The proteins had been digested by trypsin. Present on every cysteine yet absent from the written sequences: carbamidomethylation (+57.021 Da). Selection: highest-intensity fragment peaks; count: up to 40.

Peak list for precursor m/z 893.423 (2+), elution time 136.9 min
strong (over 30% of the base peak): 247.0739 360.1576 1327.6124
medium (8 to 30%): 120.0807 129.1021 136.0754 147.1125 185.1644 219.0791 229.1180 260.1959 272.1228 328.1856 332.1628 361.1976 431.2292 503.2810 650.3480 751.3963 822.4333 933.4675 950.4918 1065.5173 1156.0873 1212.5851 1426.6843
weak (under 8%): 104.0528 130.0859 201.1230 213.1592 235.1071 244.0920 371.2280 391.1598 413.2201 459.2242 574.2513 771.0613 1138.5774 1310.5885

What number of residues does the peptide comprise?
15 residues.

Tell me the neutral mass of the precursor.
1784.831 Da. Working: subtract the proton mass 1.00728 from the m/z, then multiply by 2.

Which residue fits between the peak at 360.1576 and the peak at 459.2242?
The match is valine (V): gap 99.0666, residue mass 99.0684.

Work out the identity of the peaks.
y1 147.11; y2 260.20; y4 503.28; y5 650.35; y6 751.40; y7 822.43; y8 950.49; y9 1065.52; y10 1212.59; y11 1327.61; y12 1426.68; b2 247.07; b3 360.16; b4 459.22; b5 574.25; y1-H2O 129.10; y1-NH3 130.09; y3-H2O 371.23; y8-NH3 933.47; y11-NH3 1310.59; a2 219.08; a3 332.16; a4 431.23; int LV-CO 185.16; int DL-CO 201.12; int LV 213.16; int DL 229.12; int DQ 244.09; int DLV 328.19; int FDQ 391.16; immonium M 104.05; immonium F 120.08

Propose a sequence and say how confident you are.
MDLVDFDQATFNEIK (prob. 0.99)